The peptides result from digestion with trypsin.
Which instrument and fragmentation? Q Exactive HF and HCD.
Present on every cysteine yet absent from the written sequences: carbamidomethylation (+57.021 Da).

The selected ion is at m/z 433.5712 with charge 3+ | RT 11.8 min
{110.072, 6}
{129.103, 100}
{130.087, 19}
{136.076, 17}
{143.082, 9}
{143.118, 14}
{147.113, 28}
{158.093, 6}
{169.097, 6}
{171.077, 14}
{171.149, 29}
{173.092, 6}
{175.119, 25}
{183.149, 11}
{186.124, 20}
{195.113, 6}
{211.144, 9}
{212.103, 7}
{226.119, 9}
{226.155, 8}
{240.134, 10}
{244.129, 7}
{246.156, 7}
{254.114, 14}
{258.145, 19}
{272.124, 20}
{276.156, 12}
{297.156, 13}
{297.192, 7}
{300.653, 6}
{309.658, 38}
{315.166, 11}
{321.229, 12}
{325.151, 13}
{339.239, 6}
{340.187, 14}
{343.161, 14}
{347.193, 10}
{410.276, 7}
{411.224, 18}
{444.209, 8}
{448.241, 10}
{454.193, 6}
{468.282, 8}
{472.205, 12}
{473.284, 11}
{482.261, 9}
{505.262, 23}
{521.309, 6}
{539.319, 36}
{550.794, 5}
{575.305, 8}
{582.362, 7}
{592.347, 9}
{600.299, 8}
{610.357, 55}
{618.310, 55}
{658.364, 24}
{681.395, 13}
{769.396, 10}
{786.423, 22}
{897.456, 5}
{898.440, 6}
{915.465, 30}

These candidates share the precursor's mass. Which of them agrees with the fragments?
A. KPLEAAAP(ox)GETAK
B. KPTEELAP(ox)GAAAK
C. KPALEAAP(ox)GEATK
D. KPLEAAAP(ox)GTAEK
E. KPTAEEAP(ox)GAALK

Best fit: D
b and y ions with a match: 11 for A, 3 for B, 11 for C, 13 for D and 2 for E.

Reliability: very likely, 90%
Fragment ions:
129.103 y1-H2O+
618.310 y6+
610.357 b6+
309.658 y6++
539.319 b5+
147.113 y1+
505.262 y5+
272.124 int EAA
258.145 y2-H2O+
130.087 y1-NH3+
411.224 int PLEA
340.187 int PLE
343.161 int EAAA
254.114 int EAA-H2O
681.395 b7+
276.156 y2+
472.205 int P(ox)GTAE
321.229 b3-H2O+
347.193 y3+
448.241 y4+
482.261 int PLEAA
592.347 b6-H2O+
468.282 b4+
600.299 y6-H2O+
226.155 b2+
244.129 y5-H2O++
582.362 a6+
521.309 b5-H2O+
300.653 y6-H2O++
339.239 b3+